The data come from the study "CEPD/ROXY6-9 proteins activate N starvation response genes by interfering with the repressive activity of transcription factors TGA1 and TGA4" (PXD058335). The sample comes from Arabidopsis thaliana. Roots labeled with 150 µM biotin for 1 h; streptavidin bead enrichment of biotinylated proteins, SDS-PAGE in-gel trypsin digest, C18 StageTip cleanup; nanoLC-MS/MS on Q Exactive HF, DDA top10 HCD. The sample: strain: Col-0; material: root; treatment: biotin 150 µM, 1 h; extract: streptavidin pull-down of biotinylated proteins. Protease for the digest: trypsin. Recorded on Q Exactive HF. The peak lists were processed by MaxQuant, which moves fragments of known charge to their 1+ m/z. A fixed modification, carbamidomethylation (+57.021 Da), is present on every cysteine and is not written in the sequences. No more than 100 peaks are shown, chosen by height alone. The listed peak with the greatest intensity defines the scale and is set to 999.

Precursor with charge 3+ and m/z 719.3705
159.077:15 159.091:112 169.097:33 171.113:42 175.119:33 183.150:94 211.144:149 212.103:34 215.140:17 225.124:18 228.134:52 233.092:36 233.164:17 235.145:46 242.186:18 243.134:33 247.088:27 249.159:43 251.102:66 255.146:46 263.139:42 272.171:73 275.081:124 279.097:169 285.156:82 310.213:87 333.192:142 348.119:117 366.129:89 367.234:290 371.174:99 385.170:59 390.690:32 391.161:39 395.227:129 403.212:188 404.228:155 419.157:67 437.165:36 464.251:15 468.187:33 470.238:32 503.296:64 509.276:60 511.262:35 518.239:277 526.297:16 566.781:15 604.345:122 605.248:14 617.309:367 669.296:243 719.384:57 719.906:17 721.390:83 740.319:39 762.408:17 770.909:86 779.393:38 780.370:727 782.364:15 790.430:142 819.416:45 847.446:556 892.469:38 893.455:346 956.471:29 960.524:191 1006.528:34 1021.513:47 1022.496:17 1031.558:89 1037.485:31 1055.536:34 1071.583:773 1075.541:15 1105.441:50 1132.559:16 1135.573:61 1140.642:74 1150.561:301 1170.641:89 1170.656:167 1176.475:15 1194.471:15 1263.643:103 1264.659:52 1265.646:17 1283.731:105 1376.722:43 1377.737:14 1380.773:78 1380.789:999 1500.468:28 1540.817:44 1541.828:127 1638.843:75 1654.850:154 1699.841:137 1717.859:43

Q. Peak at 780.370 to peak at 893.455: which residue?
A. A gap of 113.085 fits leucine or isoleucine (L/I), residue mass 113.084.

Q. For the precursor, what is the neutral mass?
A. Applying (m/z − 1.00728) × 3 yields 2155.090 Da.

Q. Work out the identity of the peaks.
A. y1 +R (175.119) | y2 +P (272.171) | y3 +M (403.212) | y4 +D (518.239) | y5 +V (617.309) | y6 +Y (780.370) | y6++ (390.690) | y7 +L (893.455) | y8 +L (1006.528) | y9 +E (1135.573) | b2 +IK (242.186) | b7 (779.393) | b8 +L (892.469) | b9 +E (1021.513) | b9++ (511.262) | b10 +E (1150.561) | b11 +L (1263.643) | b12 +L (1376.722) | y2-NH3 (255.146) | b10-H2O (1132.559) | b10-H2O++ (566.781) | internal-YESG (437.165) | b12 13C (1377.737)

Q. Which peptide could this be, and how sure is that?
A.
#1 IKYESGTLEELLYVDMPR (0.99)

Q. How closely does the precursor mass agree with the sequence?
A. From the calculated m/z, 719.3696, an error of +1.2 ppm follows.

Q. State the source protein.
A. Transcriptional corepressor SEUSS (SEU, Q8W234), residues 391 to 408; the same sequence is also encoded elsewhere (other genes: 5).

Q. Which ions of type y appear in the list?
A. y1, y2, y3, y4, y5, y6, y7, y8 and y9.

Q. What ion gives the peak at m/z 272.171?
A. The ion observed at m/z 272.171 is y2. It represents the last 2 residues (PR), charge 1+.